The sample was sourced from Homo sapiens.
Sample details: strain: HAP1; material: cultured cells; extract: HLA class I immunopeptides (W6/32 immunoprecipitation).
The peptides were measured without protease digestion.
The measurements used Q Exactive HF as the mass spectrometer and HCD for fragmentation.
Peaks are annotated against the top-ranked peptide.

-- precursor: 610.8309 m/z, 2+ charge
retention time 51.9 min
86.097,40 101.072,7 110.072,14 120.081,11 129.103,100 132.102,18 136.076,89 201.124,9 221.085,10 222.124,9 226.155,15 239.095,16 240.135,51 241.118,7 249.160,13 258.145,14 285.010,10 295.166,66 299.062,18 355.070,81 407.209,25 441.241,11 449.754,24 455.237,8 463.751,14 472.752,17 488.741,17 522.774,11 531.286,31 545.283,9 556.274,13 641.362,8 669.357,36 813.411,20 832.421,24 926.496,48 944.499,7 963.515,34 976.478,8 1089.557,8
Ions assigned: 132.102: y1 +L | 295.166: y2 +Y | 963.515: y8 | 258.145: b2 +KE | 813.411: b7 | 407.209: b7^2 | 926.496: b8 +I | 463.751: b8^2 | 1089.557: b9 +Y | 545.283: b9^2 | 240.135: b2-18 | 241.118: b2-17 | 455.237: b8-17^2 | 226.155: PK internal | 556.274: PKSQD internal | 669.357: PKSQDI internal | 86.097: imm. L/I | 101.072: imm. Q | 136.076: imm. Y
Call: KEPKSQDIYL 0.90
Modified residues: none; Elemental formula: C55H89N13O18; Intensity explained: 54%; Bonds covered: 4 of 9; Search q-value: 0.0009; Observed mass: 1219.647 Da; Order taken from the database: K1-E2, P3-D7